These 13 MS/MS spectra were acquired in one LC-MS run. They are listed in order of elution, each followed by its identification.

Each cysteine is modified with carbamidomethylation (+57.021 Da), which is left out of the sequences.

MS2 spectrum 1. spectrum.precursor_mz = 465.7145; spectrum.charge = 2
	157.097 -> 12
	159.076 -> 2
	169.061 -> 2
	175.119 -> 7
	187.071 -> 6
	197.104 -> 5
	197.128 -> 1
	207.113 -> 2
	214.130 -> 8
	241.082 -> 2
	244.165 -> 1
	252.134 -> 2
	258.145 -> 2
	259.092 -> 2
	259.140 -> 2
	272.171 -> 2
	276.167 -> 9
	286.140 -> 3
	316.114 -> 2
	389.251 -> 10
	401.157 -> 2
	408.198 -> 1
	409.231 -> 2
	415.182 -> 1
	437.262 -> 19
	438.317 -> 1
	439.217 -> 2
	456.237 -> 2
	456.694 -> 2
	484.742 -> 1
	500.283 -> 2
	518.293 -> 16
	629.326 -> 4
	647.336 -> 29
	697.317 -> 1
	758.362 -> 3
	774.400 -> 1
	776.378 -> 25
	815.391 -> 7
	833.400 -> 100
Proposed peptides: {"TNEFYEK": "90%"}
Share of listed intensity explained: 2%
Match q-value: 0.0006
Protein match: Gluconokinase (aq_288, O66641)
Location: 175-181
Fragment ions: 258.145 y2-H2O | 415.182 y6++ | 439.217 y3 | 697.317 y5-H2O

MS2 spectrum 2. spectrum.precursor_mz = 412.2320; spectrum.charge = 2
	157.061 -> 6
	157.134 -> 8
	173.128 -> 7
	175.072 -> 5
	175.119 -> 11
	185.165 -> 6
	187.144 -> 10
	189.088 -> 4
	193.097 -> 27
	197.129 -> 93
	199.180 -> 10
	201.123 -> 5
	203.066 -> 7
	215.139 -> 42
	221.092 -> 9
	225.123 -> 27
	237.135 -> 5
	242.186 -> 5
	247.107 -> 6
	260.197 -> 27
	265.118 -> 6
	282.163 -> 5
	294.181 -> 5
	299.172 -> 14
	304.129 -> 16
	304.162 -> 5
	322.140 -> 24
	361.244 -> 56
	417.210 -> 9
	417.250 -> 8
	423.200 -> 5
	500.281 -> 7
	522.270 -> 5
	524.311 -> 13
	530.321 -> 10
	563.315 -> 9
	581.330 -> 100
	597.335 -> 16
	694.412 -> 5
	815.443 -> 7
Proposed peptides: {"ELGYTLK": "99%"}
Share of listed intensity explained: 58%
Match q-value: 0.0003
Protein match: Homoserine dehydrogenase (thrA, O67677)
Location: 239-245
Fragment ions: 193.097 internal GY-CO | 215.139 a2 | 221.092 internal GY | 225.123 b2-H2O | 242.186 y2-H2O | 247.107 internal YT-H2O | 260.197 y2 | 265.118 internal YT | 282.163 y5-H2O++ | 304.129 internal GYT-H2O | 322.140 internal GYT | 361.244 y3 | 524.311 y4 | 563.315 y5-H2O | 581.330 y5 | 694.412 y6

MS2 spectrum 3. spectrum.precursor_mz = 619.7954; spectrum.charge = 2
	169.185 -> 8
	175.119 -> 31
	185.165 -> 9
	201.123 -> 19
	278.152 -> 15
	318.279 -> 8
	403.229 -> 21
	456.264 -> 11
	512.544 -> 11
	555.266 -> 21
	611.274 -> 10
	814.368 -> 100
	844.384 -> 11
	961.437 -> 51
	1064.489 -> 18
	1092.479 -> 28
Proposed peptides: {"RGELNEDFMK": "90%"}
Share of listed intensity explained: 57%
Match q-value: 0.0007
Protein match: N-methylhydantoinase B (hyuB, O67754)
Location: 155-164
Fragment ions: 278.152 y2 | 814.368 b7 | 961.437 b8 | 1064.489 a9 | 1092.479 b9

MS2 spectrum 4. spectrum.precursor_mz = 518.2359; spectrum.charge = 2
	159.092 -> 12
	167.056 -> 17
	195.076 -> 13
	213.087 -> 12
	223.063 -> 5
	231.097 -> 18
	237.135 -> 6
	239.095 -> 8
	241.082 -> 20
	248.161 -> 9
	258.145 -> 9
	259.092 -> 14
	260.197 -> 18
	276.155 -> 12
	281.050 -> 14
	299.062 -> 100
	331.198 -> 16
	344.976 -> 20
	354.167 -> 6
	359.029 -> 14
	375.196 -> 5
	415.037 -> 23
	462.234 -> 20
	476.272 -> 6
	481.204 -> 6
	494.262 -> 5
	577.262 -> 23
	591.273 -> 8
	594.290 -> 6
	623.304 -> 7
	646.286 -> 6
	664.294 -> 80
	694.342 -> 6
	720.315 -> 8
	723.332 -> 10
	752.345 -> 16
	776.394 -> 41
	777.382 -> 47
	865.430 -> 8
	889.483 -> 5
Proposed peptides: {"EELSDWEK": "99%"}
Share of listed intensity explained: 39%
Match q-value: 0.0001
Protein match: Bacteriocin (aq_1760, O67639)
Location: 152-159
Fragment ions: 159.092 imm. W | 231.097 a2 | 241.082 b2-H2O | 258.145 y2-H2O | 259.092 b2 | 276.155 y2 | 354.167 b3-H2O | 462.234 y3 | 577.262 y4 | 646.286 y5-H2O | 664.294 y5 | 777.382 y6

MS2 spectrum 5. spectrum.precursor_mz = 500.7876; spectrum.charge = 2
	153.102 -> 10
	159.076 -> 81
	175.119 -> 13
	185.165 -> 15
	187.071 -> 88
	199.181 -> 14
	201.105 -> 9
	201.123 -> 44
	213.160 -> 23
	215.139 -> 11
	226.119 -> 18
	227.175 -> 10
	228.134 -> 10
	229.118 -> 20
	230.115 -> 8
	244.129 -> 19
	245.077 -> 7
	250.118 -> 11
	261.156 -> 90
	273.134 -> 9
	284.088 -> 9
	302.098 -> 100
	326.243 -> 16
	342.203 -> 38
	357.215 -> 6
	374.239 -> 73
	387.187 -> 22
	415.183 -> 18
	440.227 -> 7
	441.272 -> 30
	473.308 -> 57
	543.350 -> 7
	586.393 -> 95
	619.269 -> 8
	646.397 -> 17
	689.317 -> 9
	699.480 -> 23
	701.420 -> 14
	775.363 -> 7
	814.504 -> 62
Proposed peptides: {"GEDILVINK": "99%"}
Share of listed intensity explained: 86%
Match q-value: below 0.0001
Protein match: Aconitate hydratase A (aco, O67656)
Location: 612-620
Fragment ions: 159.076 a2 | 185.165 internal LV-CO | 187.071 b2 | 199.181 internal IL-CO | 201.123 internal DI-CO | 213.160 internal LV | 227.175 internal IL | 228.134 internal IN | 229.118 internal DI | 244.129 y2-NH3 | 245.077 internal ED | 261.156 y2 | 284.088 b3-H2O | 302.098 b3 | 326.243 internal ILV | 342.203 internal DIL | 357.215 y3-NH3 | 374.239 y3 | 387.187 a4 | 415.183 b4 | 441.272 internal DILV | 473.308 y4 | 586.393 y5 | 699.480 y6 | 814.504 y7

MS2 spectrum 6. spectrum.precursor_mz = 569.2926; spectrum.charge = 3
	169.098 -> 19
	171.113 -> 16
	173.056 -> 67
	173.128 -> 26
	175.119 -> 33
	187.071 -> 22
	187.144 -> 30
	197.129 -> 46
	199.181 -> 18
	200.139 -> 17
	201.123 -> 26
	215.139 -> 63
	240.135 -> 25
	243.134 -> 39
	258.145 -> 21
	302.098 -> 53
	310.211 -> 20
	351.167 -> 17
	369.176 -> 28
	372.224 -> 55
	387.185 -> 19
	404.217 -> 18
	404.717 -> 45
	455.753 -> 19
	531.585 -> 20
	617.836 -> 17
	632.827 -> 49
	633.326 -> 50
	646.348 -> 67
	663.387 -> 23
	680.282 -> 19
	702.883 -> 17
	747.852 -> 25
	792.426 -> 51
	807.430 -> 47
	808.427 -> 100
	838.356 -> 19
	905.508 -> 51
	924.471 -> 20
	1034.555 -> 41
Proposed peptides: {"GDELGSIELEYKPQK": "99%"}
Share of listed intensity explained: 36%
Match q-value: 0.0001
Protein match: RNA 3'-terminal phosphate cyclase (rtcA, O66884)
Location: 68-82
Fragment ions: 173.056 b2 | 258.145 y2-NH3 | 302.098 b3 | 372.224 y3 | 387.185 internal ELGS | 617.836 y10++ | 646.348 y11++ | 663.387 y5 | 702.883 y12++ | 792.426 y6 | 905.508 y7 | 1034.555 y8

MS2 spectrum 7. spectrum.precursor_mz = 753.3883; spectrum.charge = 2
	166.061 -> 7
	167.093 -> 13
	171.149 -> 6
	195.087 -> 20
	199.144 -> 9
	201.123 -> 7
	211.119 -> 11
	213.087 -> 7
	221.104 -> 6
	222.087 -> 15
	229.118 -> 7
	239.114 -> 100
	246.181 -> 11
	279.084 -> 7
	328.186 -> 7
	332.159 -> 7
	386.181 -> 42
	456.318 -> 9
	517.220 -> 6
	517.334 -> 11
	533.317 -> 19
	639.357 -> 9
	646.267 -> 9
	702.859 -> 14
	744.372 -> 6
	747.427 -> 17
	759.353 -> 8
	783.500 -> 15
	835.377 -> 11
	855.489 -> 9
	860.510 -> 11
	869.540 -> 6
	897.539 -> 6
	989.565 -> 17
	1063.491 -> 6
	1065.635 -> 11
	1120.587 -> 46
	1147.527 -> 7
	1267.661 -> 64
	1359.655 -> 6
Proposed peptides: {"THFMEITETGLVK": "99%"}
Share of listed intensity explained: 65%
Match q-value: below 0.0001
Protein match: KaiC domain-containing protein (aq_204, O66582)
Location: 275-287
Fragment ions: 211.119 a2 | 221.104 b2-H2O | 239.114 b2 | 246.181 y2 | 386.181 b3 | 517.220 b4 | 517.334 y5 | 646.267 b5 | 702.859 y12++ | 744.372 precursor-H2O++ | 747.427 y7 | 759.353 b6 | 860.510 y8 | 989.565 y9 | 1120.587 y10 | 1147.527 b10 | 1267.661 y11 | 1359.655 b12

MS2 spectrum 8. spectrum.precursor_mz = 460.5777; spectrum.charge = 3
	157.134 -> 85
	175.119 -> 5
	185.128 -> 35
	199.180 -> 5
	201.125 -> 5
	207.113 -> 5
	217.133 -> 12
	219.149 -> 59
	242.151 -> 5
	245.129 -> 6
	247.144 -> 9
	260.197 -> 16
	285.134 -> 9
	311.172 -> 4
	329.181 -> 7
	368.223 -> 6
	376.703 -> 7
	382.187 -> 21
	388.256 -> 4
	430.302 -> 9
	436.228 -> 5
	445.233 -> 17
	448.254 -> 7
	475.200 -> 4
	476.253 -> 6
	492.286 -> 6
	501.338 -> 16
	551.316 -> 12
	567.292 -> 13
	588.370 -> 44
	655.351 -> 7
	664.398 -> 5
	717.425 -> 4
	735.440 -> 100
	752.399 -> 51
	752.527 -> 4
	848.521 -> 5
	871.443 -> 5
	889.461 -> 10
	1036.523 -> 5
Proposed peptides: {"FVPFHPYMTLK": "99%"}
Share of listed intensity explained: 36%
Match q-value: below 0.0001
Protein match: Cytochrome b (petB, O66459)
Location: 242-252
Fragment ions: 219.149 a2 | 247.144 b2 | 260.197 y2 | 376.703 y6++ | 382.187 internal PFH | 436.228 y7-H2O++ | 445.233 y7++ | 492.286 y4 | 567.292 y9++ | 655.351 y5 | 752.399 y6 | 871.443 y7-H2O | 889.461 y7 | 1036.523 y8

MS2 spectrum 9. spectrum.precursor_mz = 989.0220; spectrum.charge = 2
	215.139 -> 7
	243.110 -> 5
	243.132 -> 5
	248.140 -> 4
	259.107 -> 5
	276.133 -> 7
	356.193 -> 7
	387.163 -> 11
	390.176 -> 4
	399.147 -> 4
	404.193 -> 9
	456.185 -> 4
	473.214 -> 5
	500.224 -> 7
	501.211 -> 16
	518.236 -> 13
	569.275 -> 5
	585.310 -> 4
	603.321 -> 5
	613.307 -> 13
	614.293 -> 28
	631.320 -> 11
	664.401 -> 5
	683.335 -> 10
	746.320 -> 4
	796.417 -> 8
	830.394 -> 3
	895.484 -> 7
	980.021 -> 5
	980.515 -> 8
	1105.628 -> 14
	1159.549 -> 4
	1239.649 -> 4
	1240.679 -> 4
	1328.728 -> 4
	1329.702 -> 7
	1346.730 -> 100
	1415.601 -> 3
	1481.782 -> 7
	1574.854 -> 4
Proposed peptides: {"QFQNIPGSPIVLSATYNK": "90%"}
Share of listed intensity explained: 81%
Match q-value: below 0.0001
Protein match: Uncharacterized protein aq_758 (aq_758, O66960)
Location: 33-50
Fragment ions: 243.110 internal QN | 248.140 a2 | 259.107 b2-NH3 | 276.133 b2 | 356.193 internal QNI | 387.163 b3-NH3 | 390.176 internal FQN | 404.193 b3 | 500.224 b4-H2O | 501.211 b4-NH3 | 518.236 b4 | 603.321 a5 | 613.307 b5-H2O | 614.293 b5-NH3 | 631.320 b5 | 683.335 y6 | 796.417 y7 | 895.484 y8 | 980.021 precursor-H2O++ | 980.515 precursor-NH3++ | 1105.628 y10 | 1328.728 y13-H2O | 1329.702 y13-NH3 | 1346.730 y13

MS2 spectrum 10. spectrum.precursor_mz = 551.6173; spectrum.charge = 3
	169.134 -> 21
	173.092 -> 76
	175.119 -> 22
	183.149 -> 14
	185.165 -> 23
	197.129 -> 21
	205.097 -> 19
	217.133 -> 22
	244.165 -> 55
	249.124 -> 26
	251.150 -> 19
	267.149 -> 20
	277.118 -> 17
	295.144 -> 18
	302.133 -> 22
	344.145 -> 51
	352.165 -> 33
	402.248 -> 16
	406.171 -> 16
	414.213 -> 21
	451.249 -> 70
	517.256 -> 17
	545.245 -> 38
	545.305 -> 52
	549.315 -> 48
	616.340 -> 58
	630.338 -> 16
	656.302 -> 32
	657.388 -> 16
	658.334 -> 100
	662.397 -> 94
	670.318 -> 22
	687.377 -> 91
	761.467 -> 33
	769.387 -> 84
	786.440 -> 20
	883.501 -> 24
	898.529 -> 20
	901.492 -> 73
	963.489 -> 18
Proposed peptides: {"TAEFFGVPFYHIPK": "90%"}
Share of listed intensity explained: 31%
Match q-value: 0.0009
Protein match: Formyltetrahydrofolate deformylase (purU, O67681)
Location: 129-142
Fragment ions: 173.092 b2 | 244.165 y2 | 302.133 b3 | 352.165 internal FFG | 414.213 internal YHI | 451.249 y7++ | 658.334 internal PFYHI | 901.492 y7
Probable second peptide in the scan: VPGSWEIPVAAGELAR [z=3] - 175.119 y1 | 197.129 b2 | 545.305 y5 | 616.340 y6 | 656.302 b6 | 687.377 y7 | 769.387 b7 | 883.501 y9

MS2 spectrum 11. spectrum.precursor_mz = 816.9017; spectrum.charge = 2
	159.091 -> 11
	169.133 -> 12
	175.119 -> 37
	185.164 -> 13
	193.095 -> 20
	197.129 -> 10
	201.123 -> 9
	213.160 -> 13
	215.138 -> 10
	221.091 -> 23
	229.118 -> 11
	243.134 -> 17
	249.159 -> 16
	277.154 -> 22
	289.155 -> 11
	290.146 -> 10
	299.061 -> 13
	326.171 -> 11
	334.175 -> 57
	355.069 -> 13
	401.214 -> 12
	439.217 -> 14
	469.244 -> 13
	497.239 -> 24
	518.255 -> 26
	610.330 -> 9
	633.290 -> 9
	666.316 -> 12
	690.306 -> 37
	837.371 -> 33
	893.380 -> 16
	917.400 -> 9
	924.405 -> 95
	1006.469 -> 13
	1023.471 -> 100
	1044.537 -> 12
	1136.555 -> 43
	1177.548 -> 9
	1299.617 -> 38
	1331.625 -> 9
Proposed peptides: {"GYIYIVSFGDVEDR": "99%"}
Share of listed intensity explained: 73%
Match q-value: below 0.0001
Protein match: Archaemetzincin (aq_459, O66764)
Location: 2-15
Fragment ions: 175.119 y1 | 185.164 internal IV-CO | 193.095 a2 | 201.123 internal VE-CO | 213.160 internal IV | 221.091 b2 | 229.118 internal VE | 249.159 internal YI-CO | 277.154 internal YI | 290.146 y2 | 334.175 b3 | 469.244 a4 | 497.239 b4 | 518.255 y4 | 690.306 y6 | 837.371 y7 | 924.405 y8 | 1023.471 y9 | 1136.555 y10 | 1299.617 y11

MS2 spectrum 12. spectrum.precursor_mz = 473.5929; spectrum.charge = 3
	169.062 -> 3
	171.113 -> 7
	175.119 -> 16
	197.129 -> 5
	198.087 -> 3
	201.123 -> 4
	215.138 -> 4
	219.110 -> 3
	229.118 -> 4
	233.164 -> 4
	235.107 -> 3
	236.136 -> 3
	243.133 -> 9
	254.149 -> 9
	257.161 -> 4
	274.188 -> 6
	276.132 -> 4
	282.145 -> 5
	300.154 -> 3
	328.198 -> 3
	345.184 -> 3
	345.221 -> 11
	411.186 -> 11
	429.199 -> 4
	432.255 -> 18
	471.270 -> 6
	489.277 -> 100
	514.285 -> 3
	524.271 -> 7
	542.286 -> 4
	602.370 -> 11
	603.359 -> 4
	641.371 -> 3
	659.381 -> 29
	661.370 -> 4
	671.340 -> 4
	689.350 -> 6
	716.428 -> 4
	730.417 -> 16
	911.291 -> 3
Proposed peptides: {"EGIELFAGLGSAVR": "99%"}
Share of listed intensity explained: 86%
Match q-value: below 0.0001
Protein match: Outer membrane protein c (oprC, O66812)
Location: 425-438
Fragment ions: 169.062 b2-H2O | 171.113 internal GI | 175.119 y1 | 215.138 internal IE-CO | 236.136 y5-H2O++ | 243.133 internal IE | 257.161 y2-NH3 | 274.188 y2 | 276.132 internal FAG | 282.145 b3-H2O | 300.154 b3 | 328.198 y3-NH3 | 345.221 y3 | 411.186 b4-H2O | 429.199 b4 | 432.255 y4 | 471.270 y5-H2O | 489.277 y5 | 514.285 a5 | 524.271 b5-H2O | 542.286 b5 | 602.370 y6 | 641.371 y7-H2O | 659.381 y7 | 671.340 b6-H2O | 689.350 b6 | 730.417 y8

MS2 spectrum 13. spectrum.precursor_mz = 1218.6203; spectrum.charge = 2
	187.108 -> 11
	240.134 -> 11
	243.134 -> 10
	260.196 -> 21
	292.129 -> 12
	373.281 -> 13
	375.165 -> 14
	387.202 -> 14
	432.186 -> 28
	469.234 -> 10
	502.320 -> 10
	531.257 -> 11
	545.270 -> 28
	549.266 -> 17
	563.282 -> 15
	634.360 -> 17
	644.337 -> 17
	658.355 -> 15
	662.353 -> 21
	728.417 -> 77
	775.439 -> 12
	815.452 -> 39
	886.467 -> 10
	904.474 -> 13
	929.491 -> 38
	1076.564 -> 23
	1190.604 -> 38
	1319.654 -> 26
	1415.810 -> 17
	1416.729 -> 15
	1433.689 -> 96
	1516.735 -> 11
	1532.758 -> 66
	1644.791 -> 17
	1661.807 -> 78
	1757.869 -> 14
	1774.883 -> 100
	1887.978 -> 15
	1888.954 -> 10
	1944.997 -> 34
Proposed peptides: {"VSASFGILEVNENFNSPEEILK": "99%"}
Share of listed intensity explained: 83%
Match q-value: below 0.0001
Protein match: diguanylate cyclase (aq_689, O66912)
Location: 297-318
Fragment ions: 187.108 b2 | 240.134 b3-H2O | 243.134 internal LE | 260.196 y2 | 292.129 internal SFG | 373.281 y3 | 502.320 y4 | 531.257 b6-H2O | 549.266 b6 | 634.360 a7 | 644.337 b7-H2O | 662.353 b7 | 728.417 y6 | 775.439 b8 | 815.452 y7 | 886.467 b9-H2O | 904.474 b9 | 929.491 y8 | 1076.564 y9 | 1190.604 y10 | 1319.654 y11 | 1433.689 y12 | 1532.758 y13 | 1644.791 y14-NH3 | 1661.807 y14 | 1757.869 y15-NH3 | 1774.883 y15 | 1887.978 y16 | 1944.997 y17

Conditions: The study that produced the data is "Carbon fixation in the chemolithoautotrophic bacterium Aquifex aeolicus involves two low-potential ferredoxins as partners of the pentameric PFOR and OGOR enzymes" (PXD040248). Material from Aquifex aeolicus was analysed. Conditions of this sample: strain: VF5; material: cells; medium: SME mineral medium with thiosulfate under H2/CO2; time: late exponential phase; extract: total protein extract (5% SDS), S-Trap digestion. Proteins were digested with trypsin. Tandem mass spectra were obtained on Q Exactive by means of HCD fragmentation.